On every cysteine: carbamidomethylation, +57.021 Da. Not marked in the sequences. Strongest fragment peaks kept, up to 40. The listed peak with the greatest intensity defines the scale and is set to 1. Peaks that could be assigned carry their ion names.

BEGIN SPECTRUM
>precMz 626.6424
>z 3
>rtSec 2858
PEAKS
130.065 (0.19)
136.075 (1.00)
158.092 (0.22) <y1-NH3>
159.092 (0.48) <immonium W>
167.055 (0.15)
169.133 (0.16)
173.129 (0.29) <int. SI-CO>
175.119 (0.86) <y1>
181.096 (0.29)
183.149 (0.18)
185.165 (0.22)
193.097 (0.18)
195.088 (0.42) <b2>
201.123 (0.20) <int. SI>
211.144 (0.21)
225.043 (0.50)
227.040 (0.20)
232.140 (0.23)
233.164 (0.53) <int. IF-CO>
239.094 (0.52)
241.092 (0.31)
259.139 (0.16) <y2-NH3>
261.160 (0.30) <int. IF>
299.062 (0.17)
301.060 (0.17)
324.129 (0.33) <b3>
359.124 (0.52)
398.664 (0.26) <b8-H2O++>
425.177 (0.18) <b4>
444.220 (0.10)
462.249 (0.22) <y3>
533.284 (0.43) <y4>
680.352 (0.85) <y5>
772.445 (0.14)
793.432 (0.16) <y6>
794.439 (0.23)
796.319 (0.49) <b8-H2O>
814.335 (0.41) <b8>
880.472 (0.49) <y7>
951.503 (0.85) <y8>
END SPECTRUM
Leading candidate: GHETSTNSIASIFAWTR
Chance of being right: 99%
Chemical formula: C82H124N24O27
Calculated mass: 1876.9068 Da
Share of listed intensity explained: 59%
Bond coverage: 11 of 16
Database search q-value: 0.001
Neutral mass: 1876.905 Da

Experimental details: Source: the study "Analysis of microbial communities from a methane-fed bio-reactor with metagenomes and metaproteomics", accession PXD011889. Cleavage enzyme: trypsin. MS2 spectra: HCD, acquired on Q Exactive Plus.